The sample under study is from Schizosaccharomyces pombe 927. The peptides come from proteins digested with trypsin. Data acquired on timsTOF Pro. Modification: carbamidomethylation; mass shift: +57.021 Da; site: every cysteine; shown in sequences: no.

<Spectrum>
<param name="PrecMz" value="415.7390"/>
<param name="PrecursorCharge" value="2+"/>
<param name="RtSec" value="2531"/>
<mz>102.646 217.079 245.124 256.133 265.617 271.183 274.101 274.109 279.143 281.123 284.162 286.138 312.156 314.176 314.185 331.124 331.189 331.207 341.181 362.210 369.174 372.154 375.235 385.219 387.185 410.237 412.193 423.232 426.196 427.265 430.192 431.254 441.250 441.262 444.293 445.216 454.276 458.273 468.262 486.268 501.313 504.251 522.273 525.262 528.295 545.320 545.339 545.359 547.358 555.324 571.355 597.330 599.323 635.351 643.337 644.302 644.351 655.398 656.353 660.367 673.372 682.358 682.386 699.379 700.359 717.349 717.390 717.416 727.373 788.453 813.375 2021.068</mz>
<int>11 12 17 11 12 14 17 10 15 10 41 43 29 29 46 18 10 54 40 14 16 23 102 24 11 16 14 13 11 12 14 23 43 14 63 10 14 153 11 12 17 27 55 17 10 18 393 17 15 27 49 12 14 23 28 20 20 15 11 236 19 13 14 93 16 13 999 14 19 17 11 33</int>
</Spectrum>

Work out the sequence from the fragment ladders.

Precursor at m/z 415.7390 and 2+, hence neutral mass 829.463 Da.

y fragments, read from the C-terminus, starting with one water and one proton (19.018):
y? 331.207: +312.189 = perhaps R + R
y? 444.293: +113.086 = L/I
y? 545.339: +101.046 = T
y? 660.367: +115.028 = D
y? 717.390: +57.023 = G
Going from the last y ion to the whole peptide (MH+): 113.08 = L/I

b series, read from the N-terminus, starting from a proton (1.007):
b? 286.138: +285.131 = possibly E + R, or V + W (order not shown)
b? 387.185: +101.047 = T
b? 656.353: +269.168 = possibly L/I + R (order not shown)
Between the last b ion and the whole peptide (MH+ - H2O): 156.11 = R

Given the precursor mass, the b ion at 656.353 and the y ion at 331.207 break bonds that are 156.08 apart: possibly R, or G + V (order not shown)

Sequence with mass gaps: LGDTL{156.08}R. L is written for L/I.

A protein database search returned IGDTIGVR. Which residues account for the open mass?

The gap of 156.08 is GV, calculated 156.090.
The peptide's calculated mass is 829.466 Da.

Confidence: 99%
Annotated peaks:
217.079  DT internal
274.101  GDT internal
286.138  b3
314.185  y3-NH3
331.207  y3
369.174  b4-H2O
387.185  b4
427.265  y4-NH3
444.293  y4
545.339  y5
643.337  y6-NH3
656.353  b7
660.367  y6
699.379  y7-H2O
700.359  y7-NH3
717.390  y7